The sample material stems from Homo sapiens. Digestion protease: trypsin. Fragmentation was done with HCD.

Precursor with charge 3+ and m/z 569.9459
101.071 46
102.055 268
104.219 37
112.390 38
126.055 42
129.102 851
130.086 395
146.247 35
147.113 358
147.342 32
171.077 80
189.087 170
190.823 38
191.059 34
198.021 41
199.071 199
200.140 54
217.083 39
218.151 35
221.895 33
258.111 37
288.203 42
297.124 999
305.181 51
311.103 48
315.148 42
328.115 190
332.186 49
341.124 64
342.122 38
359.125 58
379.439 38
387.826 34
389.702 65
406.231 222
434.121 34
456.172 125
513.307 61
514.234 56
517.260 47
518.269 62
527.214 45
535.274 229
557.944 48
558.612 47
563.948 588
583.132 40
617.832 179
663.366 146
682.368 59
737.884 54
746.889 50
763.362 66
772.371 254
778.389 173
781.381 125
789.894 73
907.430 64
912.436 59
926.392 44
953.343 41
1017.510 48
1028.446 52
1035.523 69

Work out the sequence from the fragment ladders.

The neutral mass of the precursor (m/z 569.9459, 3+) is 1706.816 Da.

With water plus a proton (19.018) as the starting point, the y ladder from the C-terminus reads:
y1 147.113: +128.095 = K
y2 218.151: +71.038 = A
y3 305.181: +87.030 = S
y4 406.231: +101.050 = T
y5 535.274: +129.043 = E
y6 663.366: +128.092 = K
y7 778.389: +115.023 = D
y8 907.430: +129.041 = E
y9 1035.523: +128.093 = K
Going from the last y ion to the whole peptide (MH+): 672.30 = a gap of unknown composition

So far the sequence reads <gap 672.30>KEDKETSAK, with masses in place of the unread parts.

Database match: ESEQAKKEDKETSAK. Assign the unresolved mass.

672.30: ESEQAK, 672.308 by calculation
Peptide mass: 1706.832 Da (calculated).

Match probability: 90%
Assigned peaks: y1+ +K (147.113) | y2+ +A (218.151) | y3+ +S (305.181) | y4+ +T (406.231) | y5+ +E (535.274) | y6+ +K (663.366) | y6++ (332.186) | y7+ +D (778.389) | y7++ (389.702) | y8+ +E (907.430) | y9+ +K (1035.523) | y9++ (518.269) | y11++ +AK (617.832) | y14++ +SEQ (789.894) | b2+ +ES (217.083) | b14++ (781.381) | y1-H2O+ (129.102) | y1-NH3+ (130.086) | y2-H2O+ (200.140) | y5-H2O+ (517.260) | y9-H2O+ (1017.510) | y13-NH3++ (737.884) | b2-H2O+ (199.071) | b3-H2O+ (328.115) | b4-H2O+ (456.172) | b5-H2O+ (527.214) | b8-H2O+ (912.436) | b9-NH3+ (1028.446) | b9-H2O++ (514.234) | b14-H2O++ (772.371) | a1+ (102.055) | a2+ (189.087) | prec-H2O+++ (563.948) | Q immonium (101.071)